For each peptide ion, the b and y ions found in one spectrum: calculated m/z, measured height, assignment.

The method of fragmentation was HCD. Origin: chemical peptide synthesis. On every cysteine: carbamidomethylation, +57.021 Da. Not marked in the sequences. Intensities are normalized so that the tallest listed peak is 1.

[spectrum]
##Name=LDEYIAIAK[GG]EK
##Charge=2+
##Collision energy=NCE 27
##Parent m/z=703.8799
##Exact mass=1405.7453
add_peak(147.113, 0.02) <y(1)> | add_peak(229.118, 0.22) <b(2)> | add_peak(276.155, 0.03) <y(2)> | add_peak(358.161, 0.33) <b(3)> |
add_peak(518.293, 0.16) <y(3)> | add_peak(521.224, 0.34) <b(4)> | add_peak(525.303, 0.01) <y(8)^2> | add_peak(589.330, 0.44) <y(4)> |
add_peak(589.824, 0.03) <y(9)^2> | add_peak(634.308, 0.09) <b(5)> | add_peak(647.338, 0.03) <y(10)^2> | add_peak(702.414, 0.37) <y(5)> |
add_peak(705.345, 0.13) <b(6)> | add_peak(773.452, 1.00) <y(6)> | add_peak(818.429, 0.03) <b(7)> | add_peak(886.536, 0.47) <y(7)> |
add_peak(889.467, 0.01) <b(8)> | add_peak(1049.599, 0.20) <y(8)> | add_peak(1131.604, 0.01) <b(9)> | add_peak(1178.642, 0.07) <y(9)> |
add_peak(1293.668, 0.04) <y(10)>

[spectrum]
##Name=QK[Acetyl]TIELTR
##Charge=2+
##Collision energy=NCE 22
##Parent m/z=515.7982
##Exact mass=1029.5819
add_peak(175.119, 0.11) <y(1)> | add_peak(276.167, 0.23) <y(2)> | add_peak(299.171, 0.21) <b(2)> | add_peak(366.716, 0.01) <y(6)^2> |
add_peak(389.251, 0.35) <y(3)> | add_peak(400.219, 0.04) <b(3)> | add_peak(451.769, 0.05) <y(7)^2> | add_peak(518.293, 0.80) <y(4)> |
add_peak(631.377, 0.34) <y(5)> | add_peak(642.346, 0.01) <b(5)> | add_peak(732.425, 1.00) <y(6)> | add_peak(856.477, 0.01) <b(7)> |
add_peak(902.531, 0.04) <y(7)>

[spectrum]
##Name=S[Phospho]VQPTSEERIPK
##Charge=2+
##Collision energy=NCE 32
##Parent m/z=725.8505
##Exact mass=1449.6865
add_peak(147.113, 0.01) <y(1)> | add_peak(244.166, 0.19) <y(2)> | add_peak(267.074, 0.03) <b(2)> | add_peak(395.133, 0.07) <b(3)> |
add_peak(480.261, 0.01) <y(8)^2> | add_peak(513.351, 0.04) <y(4)> | add_peak(528.788, 0.43) <y(9)^2> | add_peak(592.817, 0.05) <y(10)^2> |
add_peak(642.393, 0.06) <y(5)> | add_peak(771.436, 0.03) <y(6)> | add_peak(858.468, 0.10) <y(7)> | add_peak(959.516, 0.08) <y(8)> |
add_peak(1056.568, 1.00) <y(9)> | add_peak(1184.627, 0.02) <y(10)> | add_peak(1207.535, 0.04) <b(10)>

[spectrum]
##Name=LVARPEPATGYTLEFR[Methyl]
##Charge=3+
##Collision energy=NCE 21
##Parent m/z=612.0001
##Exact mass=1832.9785
add_peak(189.135, 0.04) <y(1)> | add_peak(213.160, 0.17) <b(2)> | add_peak(289.668, 0.05) <y(4)^2> | add_peak(333.700, 0.02) <b(6)^2> |
add_peak(336.203, 0.21) <y(2)> | add_peak(340.192, 0.19) <y(5)^2> | add_peak(382.227, 0.17) <b(7)^2> | add_peak(417.745, 0.24) <b(8)^2> |
add_peak(421.724, 0.18) <y(6)^2> | add_peak(440.298, 0.04) <b(4)> | add_peak(450.235, 0.04) <y(7)^2> | add_peak(465.246, 0.51) <y(3)> |
add_peak(468.269, 0.46) <b(9)^2> | add_peak(496.780, 0.27) <b(10)^2> | add_peak(500.759, 0.27) <y(8)^2> | add_peak(536.277, 0.01) <y(9)^2> |
add_peak(578.330, 0.98) <y(4)> | add_peak(584.803, 0.11) <y(10)^2> | add_peak(628.835, 0.41) <b(12)^2> | add_peak(666.393, 0.22) <b(6)> |
add_peak(679.377, 1.00) <y(5)> | add_peak(685.377, 0.05) <b(13)^2> | add_peak(697.851, 0.02) <y(12)^2> | add_peak(749.899, 0.06) <b(14)^2> |
add_peak(811.420, 0.44) <y(14)^2> | add_peak(834.483, 0.43) <b(8)> | add_peak(842.441, 0.35) <y(6)> | add_peak(860.954, 0.05) <y(15)^2> |
add_peak(899.462, 0.47) <y(7)> | add_peak(935.531, 0.22) <b(9)> | add_peak(992.552, 0.39) <b(10)> | add_peak(1000.510, 0.20) <y(8)> |
add_peak(1071.547, 0.02) <y(9)> | add_peak(1155.616, 0.12) <b(11)> | add_peak(1256.663, 0.03) <b(12)>

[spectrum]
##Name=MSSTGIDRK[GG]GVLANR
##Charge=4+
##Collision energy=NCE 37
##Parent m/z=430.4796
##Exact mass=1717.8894
add_peak(175.119, 0.43) <y(1)> | add_peak(219.080, 0.11) <b(2)> | add_peak(237.145, 0.02) <y(4)^2> | add_peak(289.162, 0.20) <y(2)> |
add_peak(360.199, 0.79) <y(3)> | add_peak(438.253, 0.02) <y(11)^3> | add_peak(473.283, 0.81) <y(4)> | add_peak(514.310, 0.28) <y(8)^2> |
add_peak(571.823, 0.43) <y(9)^2> | add_peak(628.365, 0.52) <y(10)^2> | add_peak(629.373, 0.40) <y(6)> | add_peak(656.876, 1.00) <y(11)^2> |
add_peak(707.400, 0.51) <y(12)^2> | add_peak(750.916, 0.07) <y(13)^2> | add_peak(871.511, 0.08) <y(7)>

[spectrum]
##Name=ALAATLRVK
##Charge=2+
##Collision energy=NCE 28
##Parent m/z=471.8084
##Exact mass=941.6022
add_peak(147.113, 0.05) <y(1)> | add_peak(185.128, 0.83) <b(2)> | add_peak(246.181, 0.03) <y(2)> | add_peak(256.166, 0.38) <b(3)> |
add_peak(308.711, 0.05) <y(5)^2> | add_peak(327.203, 0.06) <b(4)> | add_peak(344.229, 0.12) <y(6)^2> | add_peak(349.221, 0.01) <b(7)^2> |
add_peak(379.748, 0.63) <y(7)^2> | add_peak(402.282, 0.06) <y(3)> | add_peak(428.250, 0.02) <b(5)> | add_peak(436.290, 0.27) <y(8)^2> |
add_peak(515.366, 0.14) <y(4)> | add_peak(616.414, 0.38) <y(5)> | add_peak(687.451, 0.47) <y(6)> | add_peak(697.436, 0.03) <b(7)> |
add_peak(758.488, 1.00) <y(7)> | add_peak(796.504, 0.03) <b(8)> | add_peak(871.572, 0.02) <y(8)>

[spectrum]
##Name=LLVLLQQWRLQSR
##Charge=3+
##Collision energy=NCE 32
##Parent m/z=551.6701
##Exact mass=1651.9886
add_peak(175.119, 0.03) <y(1)> | add_peak(227.175, 0.21) <b(2)> | add_peak(326.244, 0.05) <b(3)> | add_peak(423.241, 0.02) <y(6)^2> |
add_peak(487.270, 0.01) <y(7)^2> | add_peak(551.299, 0.21) <y(8)^2> | add_peak(607.841, 0.28) <y(9)^2> | add_peak(664.383, 0.50) <y(10)^2> |
add_peak(713.917, 1.00) <y(11)^2> | add_peak(770.460, 0.15) <y(12)^2>

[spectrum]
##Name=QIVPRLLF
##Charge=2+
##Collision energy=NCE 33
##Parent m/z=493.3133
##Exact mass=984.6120
add_peak(166.086, 0.14) <y(1)> | add_peak(242.150, 0.09) <b(2)> | add_peak(279.170, 0.02) <y(2)> | add_peak(323.208, 0.17) <y(5)^2> |
add_peak(341.218, 0.02) <b(3)> | add_peak(410.774, 0.06) <b(7)^2> | add_peak(548.355, 0.05) <y(4)> | add_peak(645.408, 1.00) <y(5)> |
add_peak(744.477, 0.62) <y(6)> | add_peak(820.540, 0.01) <b(7)> | add_peak(857.561, 0.06) <y(7)>

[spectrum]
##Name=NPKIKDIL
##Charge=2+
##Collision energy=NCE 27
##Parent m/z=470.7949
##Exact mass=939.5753
add_peak(132.102, 0.25) <y(1)> | add_peak(212.103, 0.06) <b(2)> | add_peak(245.186, 0.12) <y(2)> | add_peak(340.198, 0.12) <b(3)> |
add_peak(348.706, 0.10) <b(6)^2> | add_peak(365.247, 0.23) <y(6)^2> | add_peak(405.248, 0.41) <b(7)^2> | add_peak(413.773, 1.00) <y(7)^2> |
add_peak(453.282, 0.15) <b(4)> | add_peak(488.308, 0.12) <y(4)> | add_peak(581.377, 0.06) <b(5)> | add_peak(601.392, 0.27) <y(5)> |
add_peak(696.404, 0.21) <b(6)> | add_peak(729.487, 0.20) <y(6)> | add_peak(809.488, 0.12) <b(7)> | add_peak(826.540, 0.14) <y(7)>

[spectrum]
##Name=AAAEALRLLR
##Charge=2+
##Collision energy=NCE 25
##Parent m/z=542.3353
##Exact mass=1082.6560
add_peak(143.081, 0.19) <b(2)> | add_peak(175.119, 1.00) <y(1)> | add_peak(214.119, 0.20) <b(3)> | add_peak(288.203, 0.09) <y(2)> |
add_peak(343.161, 0.12) <b(4)> | add_peak(371.258, 0.63) <y(6)^2> | add_peak(401.287, 0.17) <y(3)> | add_peak(414.198, 0.11) <b(5)> |
add_peak(455.279, 0.05) <b(9)^2> | add_peak(471.298, 0.09) <y(8)^2> | add_peak(506.817, 0.06) <y(9)^2> | add_peak(527.282, 0.05) <b(6)> |
add_peak(683.383, 0.09) <b(7)> | add_peak(796.468, 0.13) <b(8)> | add_peak(909.552, 0.72) <b(9)>

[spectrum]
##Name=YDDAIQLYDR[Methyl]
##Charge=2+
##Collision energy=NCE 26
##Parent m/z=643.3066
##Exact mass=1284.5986
add_peak(189.135, 0.07) <y(1)> | add_peak(279.098, 0.20) <b(2)> | add_peak(304.162, 0.08) <y(2)> | add_peak(394.124, 0.31) <b(3)> |
add_peak(411.229, 0.02) <y(6)^2> | add_peak(465.162, 0.40) <b(4)> | add_peak(467.225, 0.28) <y(3)> | add_peak(578.246, 0.16) <b(5)> |
add_peak(580.309, 0.37) <y(4)> | add_peak(706.304, 0.06) <b(6)> | add_peak(708.367, 1.00) <y(5)> | add_peak(819.388, 0.04) <b(7)> |
add_peak(821.452, 0.40) <y(6)> | add_peak(892.489, 0.14) <y(7)> | add_peak(1007.516, 0.30) <y(8)> | add_peak(1122.543, 0.13) <y(9)>

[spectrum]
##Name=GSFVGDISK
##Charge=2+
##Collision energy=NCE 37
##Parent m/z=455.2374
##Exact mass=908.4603
add_peak(145.061, 0.15) <b(2)> | add_peak(147.113, 0.23) <y(1)> | add_peak(234.145, 0.97) <y(2)> | add_peak(292.129, 0.07) <b(3)> |
add_peak(347.229, 0.38) <y(3)> | add_peak(462.256, 0.09) <y(4)> | add_peak(519.277, 1.00) <y(5)> | add_peak(618.346, 0.58) <y(6)> |
add_peak(765.414, 0.09) <y(7)>

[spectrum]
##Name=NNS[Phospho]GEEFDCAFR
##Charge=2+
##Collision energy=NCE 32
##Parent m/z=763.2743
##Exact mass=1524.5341
add_peak(175.119, 0.25) <y(1)> | add_peak(229.093, 0.20) <b(2)> | add_peak(322.187, 0.17) <y(2)> | add_peak(393.224, 0.14) <y(3)> |
add_peak(396.091, 0.06) <b(3)> | add_peak(553.255, 0.54) <y(4)> | add_peak(668.282, 0.59) <y(5)> | add_peak(815.350, 0.79) <y(6)> |
add_peak(944.393, 1.00) <y(7)> | add_peak(1073.436, 0.23) <y(8)> | add_peak(1130.457, 0.68) <y(9)> | add_peak(1297.455, 0.05) <y(10)>